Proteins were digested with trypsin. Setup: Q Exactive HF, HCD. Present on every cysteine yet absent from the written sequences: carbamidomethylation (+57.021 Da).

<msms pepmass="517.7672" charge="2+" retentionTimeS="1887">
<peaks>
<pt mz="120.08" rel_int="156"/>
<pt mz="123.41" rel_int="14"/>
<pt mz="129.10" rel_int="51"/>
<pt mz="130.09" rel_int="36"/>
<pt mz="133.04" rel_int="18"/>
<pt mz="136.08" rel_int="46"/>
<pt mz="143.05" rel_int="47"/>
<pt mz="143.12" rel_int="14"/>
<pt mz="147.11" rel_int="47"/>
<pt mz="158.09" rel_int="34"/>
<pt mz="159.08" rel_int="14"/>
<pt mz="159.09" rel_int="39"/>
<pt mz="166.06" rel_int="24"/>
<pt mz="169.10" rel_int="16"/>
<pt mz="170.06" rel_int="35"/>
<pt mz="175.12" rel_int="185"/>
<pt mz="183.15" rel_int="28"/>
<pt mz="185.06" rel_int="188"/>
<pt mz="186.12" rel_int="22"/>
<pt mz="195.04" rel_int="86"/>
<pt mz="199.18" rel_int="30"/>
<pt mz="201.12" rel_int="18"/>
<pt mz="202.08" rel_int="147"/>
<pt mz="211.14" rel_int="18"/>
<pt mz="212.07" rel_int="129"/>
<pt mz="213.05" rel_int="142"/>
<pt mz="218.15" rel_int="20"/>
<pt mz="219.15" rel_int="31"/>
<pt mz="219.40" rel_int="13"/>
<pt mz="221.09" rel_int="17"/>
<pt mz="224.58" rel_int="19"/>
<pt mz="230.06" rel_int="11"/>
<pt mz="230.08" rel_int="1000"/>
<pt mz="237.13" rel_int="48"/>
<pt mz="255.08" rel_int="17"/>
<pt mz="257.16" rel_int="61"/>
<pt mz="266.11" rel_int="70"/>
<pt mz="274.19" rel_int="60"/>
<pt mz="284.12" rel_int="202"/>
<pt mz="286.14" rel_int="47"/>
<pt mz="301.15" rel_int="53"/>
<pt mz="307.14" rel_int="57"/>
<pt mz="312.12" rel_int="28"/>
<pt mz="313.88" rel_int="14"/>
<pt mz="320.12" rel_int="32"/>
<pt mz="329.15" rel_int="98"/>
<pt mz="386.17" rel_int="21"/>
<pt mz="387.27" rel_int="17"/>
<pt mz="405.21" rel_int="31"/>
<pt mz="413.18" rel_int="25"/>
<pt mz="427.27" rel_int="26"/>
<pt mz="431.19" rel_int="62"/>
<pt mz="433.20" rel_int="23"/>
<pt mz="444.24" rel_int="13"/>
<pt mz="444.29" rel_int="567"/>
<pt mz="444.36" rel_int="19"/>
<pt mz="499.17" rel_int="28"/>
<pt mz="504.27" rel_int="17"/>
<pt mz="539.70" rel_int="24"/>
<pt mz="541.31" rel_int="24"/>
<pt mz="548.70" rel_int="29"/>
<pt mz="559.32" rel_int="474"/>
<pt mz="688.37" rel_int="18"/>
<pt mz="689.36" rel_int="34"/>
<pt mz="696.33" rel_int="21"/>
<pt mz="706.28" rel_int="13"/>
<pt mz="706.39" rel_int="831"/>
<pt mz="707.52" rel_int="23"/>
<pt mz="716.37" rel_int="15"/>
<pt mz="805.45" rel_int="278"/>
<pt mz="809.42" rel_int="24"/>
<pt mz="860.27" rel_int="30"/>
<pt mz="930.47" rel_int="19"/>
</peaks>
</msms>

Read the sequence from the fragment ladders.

The neutral mass is 1033.520 Da for the 2+ precursor at m/z 517.7672.

y ions in order from the C-terminus, measured from water plus a proton (19.018):
y1 175.12: +156.10 = R
y2 274.19: +99.07 = V
y3 387.27: +113.08 = L/I
y4 444.29: +57.02 = G
y5 559.32: +115.03 = D
y6 706.39: +147.07 = F
y7 805.45: +99.06 = V
Between the last y ion and the whole peptide (MH+): 229.08 = a gap that could be D + N

b ions read from the N-terminal end; the starting point is a proton (1.007):
b2 230.08: +229.07 = a gap that could be D + N
b3 329.15: +99.07 = V

These singly charged ions give only part of the sequence: {229.07}VFDGLVR. Mass does not tell L from I, so L stands for either.

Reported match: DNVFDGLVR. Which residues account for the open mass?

DN weighs 229.070, for the gap of 229.07.
The whole peptide comes to 1033.519 Da, against 1033.520 measured.

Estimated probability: 99%
Marked peaks: 120.08 (immonium F); 158.09 (y1-NH3); 175.12 (y1); 202.08 (a2); 212.07 (b2-H2O); 213.05 (b2-NH3); 230.08 (b2); 257.16 (y2-NH3); 274.19 (y2); 286.14 (int(DGL)); 301.15 (a3); 312.12 (b3-NH3); 320.12 (int(FDG)); 329.15 (b3); 387.27 (y3); 427.27 (y4-NH3); 444.29 (y4); 541.31 (y5-H2O); 559.32 (y5); 688.37 (y6-H2O); 689.36 (y6-NH3); 706.39 (y6); 805.45 (y7)